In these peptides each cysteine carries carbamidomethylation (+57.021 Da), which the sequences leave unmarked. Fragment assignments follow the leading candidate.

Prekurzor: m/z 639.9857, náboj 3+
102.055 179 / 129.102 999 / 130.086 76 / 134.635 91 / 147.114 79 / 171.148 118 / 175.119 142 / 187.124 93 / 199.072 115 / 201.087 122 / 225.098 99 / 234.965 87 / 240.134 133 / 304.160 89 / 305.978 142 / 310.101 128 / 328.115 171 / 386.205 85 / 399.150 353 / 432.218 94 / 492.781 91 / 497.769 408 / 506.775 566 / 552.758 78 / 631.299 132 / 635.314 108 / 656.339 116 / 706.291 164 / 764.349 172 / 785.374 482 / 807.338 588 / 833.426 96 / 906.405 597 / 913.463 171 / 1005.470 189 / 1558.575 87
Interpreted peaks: {"imm(E)": 102.06, "y1": 175.12, "y2": 304.16, "QEK internal": 386.21, "y3": 432.22, "b8-H2O++": 497.77, "b8++": 506.78, "b5": 656.34, "y5": 706.29, "b6": 785.37, "y6": 807.34, "y7": 906.41, "b7": 913.46, "y8": 1005.47}
First choice: LREEQEKVVTNCQER [confident, 99%]
Calculated monoisotopic mass: 1916.9374 Da
Error: -1.1 ppm
Intensity explained: 52%
Cleavages seen: 9 of 14
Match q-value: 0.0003
From protein: Unconventional prefoldin RPB5 interactor 1 (URI1, O94763)
Position in protein: 33-47
Protein's organism: Homo sapiens
Residues the ladder does not order: L1-Q5, N11-C12

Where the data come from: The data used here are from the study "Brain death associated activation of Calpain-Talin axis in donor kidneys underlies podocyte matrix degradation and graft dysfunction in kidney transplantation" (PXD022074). Source species: Homo sapiens. Recorded for this sample: run type: fraction series; material: kidney cortex biopsy, pooled; fraction: gel slice 10. Protease used: trypsin. Acquisition instrument: Q Exactive HF.